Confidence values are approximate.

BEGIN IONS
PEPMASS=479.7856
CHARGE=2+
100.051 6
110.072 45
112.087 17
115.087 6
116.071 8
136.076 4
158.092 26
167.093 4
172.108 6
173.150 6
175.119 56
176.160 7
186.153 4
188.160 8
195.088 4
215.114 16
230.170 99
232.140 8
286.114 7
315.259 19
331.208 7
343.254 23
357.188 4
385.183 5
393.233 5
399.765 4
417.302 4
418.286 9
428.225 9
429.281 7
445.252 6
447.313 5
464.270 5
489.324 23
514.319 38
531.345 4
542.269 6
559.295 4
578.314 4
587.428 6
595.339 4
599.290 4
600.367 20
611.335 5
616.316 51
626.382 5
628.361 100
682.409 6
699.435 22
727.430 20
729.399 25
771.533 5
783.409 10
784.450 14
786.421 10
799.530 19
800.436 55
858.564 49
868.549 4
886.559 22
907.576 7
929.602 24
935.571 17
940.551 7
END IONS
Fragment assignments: 175.12 y1, 232.14 y2, 331.21 y3, 445.25 y4, 559.30 y5, 616.32 y6, 343.25 b1, 514.32 b3, 628.36 b4, 727.43 b5, 784.45 b6, 158.09 y1-NH3, 215.11 y2-NH3, 428.23 y4-NH3, 542.27 y5-NH3, 599.29 y6-NH3, 611.34 b4-NH3, 315.26 a1, 600.37 a4, 699.44 a5, 286.11 int GNN, 385.18 int GNNV, 112.09 imm(R-NH3), 230.17 cleaved tag
Best match: [+229.1629]-IGNNVGR [99%]
Modifications: a TMT 6/10/11-plex tag on the N-terminus | Formula: C37[13C]4H72N13[15N]O12 | Explained intensity: 56% | Protein match: Pyrimidine-nucleoside phosphorylase (pdp, Q99SC3) | Residues: 224-230 | Observed mass: 957.557 Da

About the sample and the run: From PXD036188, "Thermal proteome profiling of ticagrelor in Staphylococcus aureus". Organism of origin: Staphylococcus aureus. Peptides were generated by digestion with trypsin. Acquisition was done on Q Exactive.